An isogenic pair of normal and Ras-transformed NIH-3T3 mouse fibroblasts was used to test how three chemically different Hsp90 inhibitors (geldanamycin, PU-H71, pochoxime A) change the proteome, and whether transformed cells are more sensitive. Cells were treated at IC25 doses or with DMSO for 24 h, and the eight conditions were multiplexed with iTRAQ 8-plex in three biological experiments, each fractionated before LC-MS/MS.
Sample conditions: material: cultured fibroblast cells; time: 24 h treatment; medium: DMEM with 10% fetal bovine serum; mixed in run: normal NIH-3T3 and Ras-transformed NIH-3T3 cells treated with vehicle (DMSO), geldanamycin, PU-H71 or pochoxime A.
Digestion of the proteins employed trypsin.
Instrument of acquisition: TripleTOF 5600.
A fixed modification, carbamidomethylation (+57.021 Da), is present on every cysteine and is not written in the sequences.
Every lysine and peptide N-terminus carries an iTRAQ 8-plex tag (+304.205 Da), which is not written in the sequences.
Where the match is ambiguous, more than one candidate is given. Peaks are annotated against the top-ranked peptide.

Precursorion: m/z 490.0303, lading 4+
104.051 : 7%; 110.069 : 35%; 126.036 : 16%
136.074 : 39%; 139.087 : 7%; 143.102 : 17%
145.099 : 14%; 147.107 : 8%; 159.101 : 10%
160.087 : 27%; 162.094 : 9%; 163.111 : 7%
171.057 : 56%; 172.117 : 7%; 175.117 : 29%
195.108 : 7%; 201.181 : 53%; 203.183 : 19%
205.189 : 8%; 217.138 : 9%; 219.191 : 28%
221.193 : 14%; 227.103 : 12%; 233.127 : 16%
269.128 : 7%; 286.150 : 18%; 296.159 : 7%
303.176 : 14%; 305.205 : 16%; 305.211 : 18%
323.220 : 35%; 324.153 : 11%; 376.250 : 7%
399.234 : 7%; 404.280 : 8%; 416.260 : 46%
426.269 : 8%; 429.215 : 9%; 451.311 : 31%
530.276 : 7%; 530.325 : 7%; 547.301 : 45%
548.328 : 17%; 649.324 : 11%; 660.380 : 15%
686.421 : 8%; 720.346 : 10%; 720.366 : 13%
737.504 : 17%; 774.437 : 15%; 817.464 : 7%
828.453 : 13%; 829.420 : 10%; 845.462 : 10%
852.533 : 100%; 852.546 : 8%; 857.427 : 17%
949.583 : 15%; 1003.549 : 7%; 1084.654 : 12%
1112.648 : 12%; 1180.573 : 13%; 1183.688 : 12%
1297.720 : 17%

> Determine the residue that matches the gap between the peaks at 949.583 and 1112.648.
Observed 163.065, residue mass 163.063, matched to tyrosine (Y).

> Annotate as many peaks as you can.
104.051 M immonium; 136.074 Y immonium; 175.117 y1; 286.150 y2-17; 303.176 y2; 305.211 cleaved tag; 399.234 y3-17; 416.260 y3; 530.276 y4-17; 547.301 y4; 548.328 b4-17^2; 660.380 y5; 737.504 b1; 774.437 y6; 828.453 y7-17; 845.462 y7; 852.546 b2; 949.583 b3; 1084.654 a4; 1112.648 b4; 1183.688 b5; 1297.720 b6

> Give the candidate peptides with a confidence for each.
KDPYANLMLQR
Confidence in the match: 99%

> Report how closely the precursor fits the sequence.
By calculation the m/z is 490.0342, which means an error of -7.9 ppm.